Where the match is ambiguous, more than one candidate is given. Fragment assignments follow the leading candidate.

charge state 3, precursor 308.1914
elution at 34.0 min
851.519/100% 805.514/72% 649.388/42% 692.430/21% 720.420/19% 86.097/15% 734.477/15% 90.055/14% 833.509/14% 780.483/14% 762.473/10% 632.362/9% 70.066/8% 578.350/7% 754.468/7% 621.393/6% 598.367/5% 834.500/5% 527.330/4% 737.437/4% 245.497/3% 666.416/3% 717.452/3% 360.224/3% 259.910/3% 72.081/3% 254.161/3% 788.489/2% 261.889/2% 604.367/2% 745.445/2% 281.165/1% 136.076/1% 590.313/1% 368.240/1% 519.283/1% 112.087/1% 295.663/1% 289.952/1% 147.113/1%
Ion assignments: 70.066 imm. P, 86.097 imm. L/I, 90.055 y_1, 112.087 imm. R-NH3, 254.161 int PR, 527.330 y_5, 578.350 int PRAPR, 598.367 y_6, 621.393 a_6, 632.362 b_6-NH3, 649.388 b_6, 692.430 a_7, 720.420 b_7, 737.437 y_7-NH3, 754.468 y_7, 805.514 a_8, 833.509 b_8, 834.500 y_8-NH3, 851.519 y_8
Best hit: APRAPRALA
ID confidence: 55%
Also possible: PRAPRALAA, 45%
The fragments do not clearly separate these candidates.

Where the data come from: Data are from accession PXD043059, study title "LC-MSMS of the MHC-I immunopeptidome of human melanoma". Sample from Homo sapiens. Conditions of this sample: extract: MHC class I immunoprecipitated peptides. These are peptides measured without any protease digest. Measurements were performed with orbitrap as the instrument.